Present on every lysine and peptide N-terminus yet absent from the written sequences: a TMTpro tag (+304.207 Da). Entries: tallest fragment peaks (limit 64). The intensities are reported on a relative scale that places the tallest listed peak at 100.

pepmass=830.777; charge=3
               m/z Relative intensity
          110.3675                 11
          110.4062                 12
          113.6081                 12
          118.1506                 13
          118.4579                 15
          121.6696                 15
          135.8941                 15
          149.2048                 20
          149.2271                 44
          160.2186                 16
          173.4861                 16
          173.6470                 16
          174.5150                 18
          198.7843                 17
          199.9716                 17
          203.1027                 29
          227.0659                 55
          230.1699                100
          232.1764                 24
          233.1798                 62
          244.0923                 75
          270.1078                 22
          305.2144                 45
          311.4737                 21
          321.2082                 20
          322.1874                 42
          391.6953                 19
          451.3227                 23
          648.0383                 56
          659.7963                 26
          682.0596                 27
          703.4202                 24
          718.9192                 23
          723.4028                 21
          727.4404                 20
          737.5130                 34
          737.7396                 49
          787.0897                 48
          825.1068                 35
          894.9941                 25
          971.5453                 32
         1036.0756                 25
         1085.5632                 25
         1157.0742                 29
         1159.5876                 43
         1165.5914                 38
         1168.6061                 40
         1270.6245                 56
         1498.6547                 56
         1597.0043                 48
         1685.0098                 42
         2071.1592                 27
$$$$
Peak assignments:
m/z 244.0923: y2-H2O
m/z 305.2144: intact tag
m/z 737.5130: b1
m/z 825.1068: parent-NH3^3
m/z 971.5453: b9^2
m/z 1036.0756: b10^2
m/z 1685.0098: b6
m/z 2071.1592: b10
Rank 1: KEEKQEAGEEGTEN
Chance of being right: 0.90
Modified residues: only the fixed ones
Monoisotopic mass: 2489.3067 Da
Bond coverage: 4 of 13
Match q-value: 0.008
Protein: Isoform 2 of High mobility group nucleosome-binding domain-containing protein 3 (Hmgn3, Q9DCB1-2)
Precursor neutral mass: 2489.309 Da

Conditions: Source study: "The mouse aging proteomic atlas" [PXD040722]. The origin of the sample is Mus musculus. Enzyme used for proteolysis: trypsin. Spectrometer: Orbitrap Fusion Lumos.